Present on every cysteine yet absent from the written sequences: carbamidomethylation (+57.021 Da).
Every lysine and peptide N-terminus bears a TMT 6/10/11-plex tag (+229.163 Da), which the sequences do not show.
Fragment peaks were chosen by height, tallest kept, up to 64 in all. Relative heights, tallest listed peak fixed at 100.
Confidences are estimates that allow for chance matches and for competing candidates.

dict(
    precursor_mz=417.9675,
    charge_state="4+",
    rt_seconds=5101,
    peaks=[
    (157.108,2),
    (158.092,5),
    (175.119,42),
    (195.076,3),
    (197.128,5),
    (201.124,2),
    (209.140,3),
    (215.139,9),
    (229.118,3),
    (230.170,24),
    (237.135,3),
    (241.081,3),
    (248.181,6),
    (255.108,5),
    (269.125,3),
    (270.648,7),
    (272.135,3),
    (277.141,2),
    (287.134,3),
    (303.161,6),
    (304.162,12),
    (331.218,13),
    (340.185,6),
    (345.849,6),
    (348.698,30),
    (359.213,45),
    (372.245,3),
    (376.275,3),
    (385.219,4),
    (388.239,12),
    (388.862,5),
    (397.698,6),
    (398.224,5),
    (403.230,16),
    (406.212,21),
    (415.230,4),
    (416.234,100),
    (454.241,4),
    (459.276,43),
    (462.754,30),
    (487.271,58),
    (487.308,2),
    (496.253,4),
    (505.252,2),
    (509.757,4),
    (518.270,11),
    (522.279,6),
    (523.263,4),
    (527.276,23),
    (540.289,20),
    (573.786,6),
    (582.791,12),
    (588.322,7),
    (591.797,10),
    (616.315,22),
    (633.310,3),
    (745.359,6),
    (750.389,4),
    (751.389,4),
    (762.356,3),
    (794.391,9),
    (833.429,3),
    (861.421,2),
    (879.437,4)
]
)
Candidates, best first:
- EGAEEIDRHVER | 99%
Mods: only the fixed ones
Molecular formula: C66[13C]4H114N21[15N]O25
Calculated mass: 1667.8430 Da
Matched intensity: 86%
Species: Homo sapiens
Neutral mass: 1667.841 Da
Assigned peaks:
y1-H2O: 157.108
y1-NH3: 158.092
y1: 175.119
internal ID-CO: 201.124
internal HV-CO: 209.140
internal ID: 229.118
cleaved tag: 230.170
internal HV: 237.135
y4²⁺: 270.648
internal DR: 272.135
y2-NH3: 287.134
y2: 304.162
a1: 331.218
y5-NH3²⁺: 340.185
y5²⁺: 348.698
b1: 359.213
y3-H2O: 385.219
a2: 388.239
y6-NH3²⁺: 397.698
b2-H2O: 398.224
y3: 403.230
y6²⁺: 406.212
b2: 416.234
y7-NH3²⁺: 454.241
a3: 459.276
y7²⁺: 462.754
b3: 487.271
y8-H2O²⁺: 518.270
y4-H2O: 522.279
y4-NH3: 523.263
y8²⁺: 527.276
y4: 540.289
y9-H2O²⁺: 582.791
a4: 588.322
y9²⁺: 591.797
b4: 616.315
b5: 745.359
y6-NH3: 794.391

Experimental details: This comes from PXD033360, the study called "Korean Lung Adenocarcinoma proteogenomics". The biological source of the sample is Homo sapiens. Sample details: material: lung tissue; clinical group: never-smoker lung adenocarcinoma without EGFR or ALK alteration; extract: tryptic peptides, high-pH reversed-phase fraction, global proteome; fraction: 18. The peptides come from proteins digested with trypsin. Recorded with HCD fragmentation (instrument: Q Exactive).